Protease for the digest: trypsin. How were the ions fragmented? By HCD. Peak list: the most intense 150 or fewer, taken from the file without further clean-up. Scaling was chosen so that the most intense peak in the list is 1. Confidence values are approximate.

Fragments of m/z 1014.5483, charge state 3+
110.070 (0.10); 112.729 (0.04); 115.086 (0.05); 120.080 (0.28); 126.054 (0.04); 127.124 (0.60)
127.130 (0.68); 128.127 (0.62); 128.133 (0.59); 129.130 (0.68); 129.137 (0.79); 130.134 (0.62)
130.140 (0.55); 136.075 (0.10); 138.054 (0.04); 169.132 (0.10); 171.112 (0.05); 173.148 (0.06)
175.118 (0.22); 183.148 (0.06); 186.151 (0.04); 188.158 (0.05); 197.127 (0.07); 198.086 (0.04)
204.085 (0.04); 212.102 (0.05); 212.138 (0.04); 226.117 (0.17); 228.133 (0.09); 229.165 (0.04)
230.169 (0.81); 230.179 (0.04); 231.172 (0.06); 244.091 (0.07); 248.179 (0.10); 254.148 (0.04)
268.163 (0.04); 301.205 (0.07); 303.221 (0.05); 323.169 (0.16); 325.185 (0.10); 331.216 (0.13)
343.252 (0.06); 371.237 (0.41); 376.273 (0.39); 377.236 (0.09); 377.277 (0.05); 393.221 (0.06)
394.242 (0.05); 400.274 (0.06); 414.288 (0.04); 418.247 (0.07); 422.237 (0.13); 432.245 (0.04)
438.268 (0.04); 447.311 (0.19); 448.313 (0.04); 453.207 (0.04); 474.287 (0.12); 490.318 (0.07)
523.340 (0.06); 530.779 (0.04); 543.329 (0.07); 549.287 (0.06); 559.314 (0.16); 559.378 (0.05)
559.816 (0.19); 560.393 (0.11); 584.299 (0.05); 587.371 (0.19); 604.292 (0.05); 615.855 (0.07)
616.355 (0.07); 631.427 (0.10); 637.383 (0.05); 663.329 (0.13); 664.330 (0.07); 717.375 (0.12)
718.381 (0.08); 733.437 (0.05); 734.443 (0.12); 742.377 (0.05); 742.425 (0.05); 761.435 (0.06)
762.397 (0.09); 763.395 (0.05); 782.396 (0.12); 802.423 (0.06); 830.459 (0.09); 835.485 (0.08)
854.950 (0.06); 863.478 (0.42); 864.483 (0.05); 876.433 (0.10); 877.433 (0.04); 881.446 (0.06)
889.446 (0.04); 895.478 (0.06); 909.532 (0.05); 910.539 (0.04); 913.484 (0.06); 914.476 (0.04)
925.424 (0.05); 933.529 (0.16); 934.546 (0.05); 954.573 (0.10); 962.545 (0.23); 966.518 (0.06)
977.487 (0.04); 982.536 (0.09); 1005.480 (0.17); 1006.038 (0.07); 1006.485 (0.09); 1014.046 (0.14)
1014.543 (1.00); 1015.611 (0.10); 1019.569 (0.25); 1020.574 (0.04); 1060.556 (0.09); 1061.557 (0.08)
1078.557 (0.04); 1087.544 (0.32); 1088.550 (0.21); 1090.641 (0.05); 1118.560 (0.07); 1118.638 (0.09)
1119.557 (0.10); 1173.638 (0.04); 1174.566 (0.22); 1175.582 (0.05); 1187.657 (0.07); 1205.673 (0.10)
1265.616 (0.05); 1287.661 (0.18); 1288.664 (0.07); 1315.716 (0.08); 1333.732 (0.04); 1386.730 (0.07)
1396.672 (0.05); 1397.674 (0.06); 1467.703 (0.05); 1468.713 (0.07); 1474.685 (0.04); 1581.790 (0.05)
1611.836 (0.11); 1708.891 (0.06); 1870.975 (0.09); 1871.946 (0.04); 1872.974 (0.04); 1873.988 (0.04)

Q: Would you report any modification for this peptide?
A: Yes, the peptide bears a TMT 6/10/11-plex tag on the N-terminus.

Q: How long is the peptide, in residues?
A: It has 26 residues.

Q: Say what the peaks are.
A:
- prec 3+, 1014.543
- cleaved tag, 230.169
- reporter, 129.137
- reporter, 127.130
- reporter, 129.130
- reporter, 128.127
- reporter, 130.134
- reporter, 127.124
- reporter, 128.133
- reporter, 130.140
- b5, 863.478
- y3, 371.237
- y10, 1087.544
- immonium F, 120.080
- b7, 1019.569
- b6, 962.545
- y11, 1174.566
- y1, 175.118
- y10 isotope, 1088.550
- b3, 587.371
- y12, 1287.661
- int(QPP), 323.169
- int(PPQV), 422.237
- b4, 734.443
- b2, 474.287
- y15, 1611.836
- b9, 1205.673
- int(PQV), 325.185
- b8, 1118.638
- a5, 835.485
- b10-H2O, 1315.716
- b9-H2O, 1187.657
- y12 isotope, 1288.664
- y13, 1386.730
- y16 2+, 854.950
- y16, 1708.891
- cleaved tag isotope, 231.172
- y7, 742.377
- a3, 559.378
- a8, 1090.641
- b5 isotope, 864.483
- int(PQVL), 438.268
- y8, 889.446
- b7 isotope, 1020.574
- b10, 1333.732

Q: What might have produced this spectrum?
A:
- (tmt)-PFIFEVGVSQPPQVLSPTFGAQDPVR - 0.90

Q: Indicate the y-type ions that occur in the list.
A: y1, y3, y7, y8, y10, y11, y12, y13, y15 and y16.

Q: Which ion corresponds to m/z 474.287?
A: What appears at m/z 474.287 is b2, namely the first 2 residues (PF), charge 1+.

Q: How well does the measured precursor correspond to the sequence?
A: Since the calculated m/z is 1014.5481, the error works out to +0.2 ppm.

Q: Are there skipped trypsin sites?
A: None were missed.